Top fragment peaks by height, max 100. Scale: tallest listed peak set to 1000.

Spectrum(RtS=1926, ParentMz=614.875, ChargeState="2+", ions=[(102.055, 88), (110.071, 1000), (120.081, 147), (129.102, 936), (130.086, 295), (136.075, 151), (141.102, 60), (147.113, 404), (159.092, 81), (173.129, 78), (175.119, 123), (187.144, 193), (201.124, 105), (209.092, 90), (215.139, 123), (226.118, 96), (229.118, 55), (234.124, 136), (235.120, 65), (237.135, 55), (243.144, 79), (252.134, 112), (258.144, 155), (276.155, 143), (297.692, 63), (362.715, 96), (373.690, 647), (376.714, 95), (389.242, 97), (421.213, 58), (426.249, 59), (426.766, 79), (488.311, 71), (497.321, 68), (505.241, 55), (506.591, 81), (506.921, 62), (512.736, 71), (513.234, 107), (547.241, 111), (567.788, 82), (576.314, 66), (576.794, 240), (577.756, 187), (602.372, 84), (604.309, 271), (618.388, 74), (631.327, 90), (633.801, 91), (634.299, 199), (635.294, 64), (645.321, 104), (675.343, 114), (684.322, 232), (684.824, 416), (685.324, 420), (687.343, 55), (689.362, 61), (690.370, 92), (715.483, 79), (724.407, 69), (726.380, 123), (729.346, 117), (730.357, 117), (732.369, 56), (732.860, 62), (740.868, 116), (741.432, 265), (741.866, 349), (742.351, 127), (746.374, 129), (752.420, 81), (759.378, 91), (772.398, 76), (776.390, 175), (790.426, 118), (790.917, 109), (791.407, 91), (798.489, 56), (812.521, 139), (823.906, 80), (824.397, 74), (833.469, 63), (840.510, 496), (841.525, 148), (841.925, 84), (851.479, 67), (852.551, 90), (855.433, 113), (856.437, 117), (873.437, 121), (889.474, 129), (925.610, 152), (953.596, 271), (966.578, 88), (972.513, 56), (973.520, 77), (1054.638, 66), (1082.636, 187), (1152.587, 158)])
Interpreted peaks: 147.113 [y1] | 276.155 [y2] | 389.242 [y3] | 488.311 [y4] | 497.321 [b4] | 297.692 [b5^2+] | 741.432 [b6] | 840.510 [b7] | 953.596 [b8] | 1082.636 [b9] | 129.102 [y1-H2O] | 130.086 [y1-NH3] | 258.144 [y2-H2O] | 1054.638 [y9-H2O] | 724.407 [b6-NH3] | 362.715 [b6-NH3^2+] | 812.521 [a7] | 102.055 [imm E] | 120.081 [imm F]
Likeliest peptide: RLNLPFVIEK, confident
Mods: none
Molecular formula: C58H97N15O14
Theoretical neutral mass: 1227.7339 Da
Explained intensity: 28%
Cleavages seen: 6 of 9
Source protein: Alpha/beta hydrolase (Amuc_0194, B2UM89)
Protein's organism: Akkermansia muciniphila
Probable co-eluting peptide: NKFDVPATVLTIEYDPNRTCR, charge 4, m/z 613.81; its peaks: 175.119 [y1] | 243.144 [b2] | 505.241 [b4] | 604.309 [b5] | 746.374 [y6] | 772.398 [b7] | 972.513 [b9]

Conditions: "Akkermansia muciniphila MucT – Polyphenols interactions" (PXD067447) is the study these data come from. Sample species: Akkermansia muciniphila ATCC BAA-835. Sample conditions: strain: MucT (ATCC BAA-835); material: cells; medium: basal medium; treatment: vehicle control; time: 21 h. Proteins were subjected to digestion with trypsin. Precursors were fragmented using HCD; instrument: Orbitrap Exploris 480.